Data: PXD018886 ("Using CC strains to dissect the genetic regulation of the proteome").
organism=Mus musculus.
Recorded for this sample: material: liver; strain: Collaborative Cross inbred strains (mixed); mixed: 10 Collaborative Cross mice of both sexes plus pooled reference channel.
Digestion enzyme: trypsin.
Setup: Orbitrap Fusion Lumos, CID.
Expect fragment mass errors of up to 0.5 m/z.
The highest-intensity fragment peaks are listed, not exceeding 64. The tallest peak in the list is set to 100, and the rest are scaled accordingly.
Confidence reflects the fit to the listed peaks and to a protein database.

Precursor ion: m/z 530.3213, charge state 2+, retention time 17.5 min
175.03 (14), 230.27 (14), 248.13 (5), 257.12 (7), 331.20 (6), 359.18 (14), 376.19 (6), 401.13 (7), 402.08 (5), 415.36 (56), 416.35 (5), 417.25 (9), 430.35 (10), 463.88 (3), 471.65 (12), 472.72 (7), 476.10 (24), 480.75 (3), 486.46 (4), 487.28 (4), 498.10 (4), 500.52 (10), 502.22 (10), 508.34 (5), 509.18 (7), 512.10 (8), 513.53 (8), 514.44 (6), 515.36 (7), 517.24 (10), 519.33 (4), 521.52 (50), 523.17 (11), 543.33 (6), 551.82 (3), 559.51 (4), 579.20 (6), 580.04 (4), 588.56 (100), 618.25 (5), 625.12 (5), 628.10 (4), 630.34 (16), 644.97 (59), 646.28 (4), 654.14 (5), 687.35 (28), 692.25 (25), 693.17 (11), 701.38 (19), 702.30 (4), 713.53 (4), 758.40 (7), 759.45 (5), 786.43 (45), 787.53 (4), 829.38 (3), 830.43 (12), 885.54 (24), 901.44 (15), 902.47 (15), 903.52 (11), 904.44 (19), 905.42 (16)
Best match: (tmt)-EALSGVVR (confidence 0.98)
Modified residues: a TMT 6/10/11-plex tag on the N-terminus
Monoisotopic mass: 1058.6287 Da
Explained intensity: 32%
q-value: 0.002
Protein match: Huntingtin-interacting protein 1-related protein (Hip1r, Q9JKY5)
Position in protein: 557-564
Species: Mus musculus
Precursor neutral mass: 1058.628 Da
Assigned peaks:
ion	m/z
y1	175.03
y2-NH3	257.12
a1	331.20
b1	359.18
y4 or b2	430.35
a3	515.36
y5	517.24
precursor-H2O²⁺	521.52
b3	543.33
y6 or b4	630.34
b5	687.35
y7	701.38
y7+i	702.30
a6	758.40
b6	786.43
b6+i	787.53
b7	885.54